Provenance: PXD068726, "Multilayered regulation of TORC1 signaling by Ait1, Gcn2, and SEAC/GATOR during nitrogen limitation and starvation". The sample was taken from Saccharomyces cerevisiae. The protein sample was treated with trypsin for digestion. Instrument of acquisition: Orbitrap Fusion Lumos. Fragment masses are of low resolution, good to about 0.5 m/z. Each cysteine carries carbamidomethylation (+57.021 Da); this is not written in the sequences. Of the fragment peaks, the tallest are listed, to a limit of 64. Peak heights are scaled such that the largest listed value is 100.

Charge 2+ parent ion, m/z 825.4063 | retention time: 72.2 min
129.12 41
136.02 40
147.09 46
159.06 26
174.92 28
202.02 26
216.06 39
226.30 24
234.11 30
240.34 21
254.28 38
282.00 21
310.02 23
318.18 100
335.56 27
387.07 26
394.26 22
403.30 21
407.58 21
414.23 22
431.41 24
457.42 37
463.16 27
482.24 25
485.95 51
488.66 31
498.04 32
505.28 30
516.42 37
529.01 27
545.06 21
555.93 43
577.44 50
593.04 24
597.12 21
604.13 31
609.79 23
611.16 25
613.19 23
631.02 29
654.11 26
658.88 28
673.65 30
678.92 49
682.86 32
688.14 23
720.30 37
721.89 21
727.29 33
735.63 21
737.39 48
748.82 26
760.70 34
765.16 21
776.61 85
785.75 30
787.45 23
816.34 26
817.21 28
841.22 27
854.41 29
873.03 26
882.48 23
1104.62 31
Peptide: RPLDEGS(+79.97)PAAAGLTSK
Match confidence: 0.98
Chemical formula: C66H113N20O27P | Error: +9.6 ppm | Share of listed intensity explained: 24% | Backbone bonds with an ion: 6 of 15 | Protein match: U4/U6 snRNA-associated-splicing factor PRP24 (PRP24, P49960) | Species: Saccharomyces cerevisiae | Observed mass: 1648.798 Da
Peak assignments: 147.09 y1, 234.11 y2, 505.28 y5, 254.28 b2, 482.24 b4, 611.16 b5, 737.39 b7-H3PO4, 488.66 b10-H3PO4²⁺, 1104.62 b12-H3PO4, 129.12 a1, 226.30 a2, 776.61 parent-H3PO4²⁺, 816.34 parent-H2O²⁺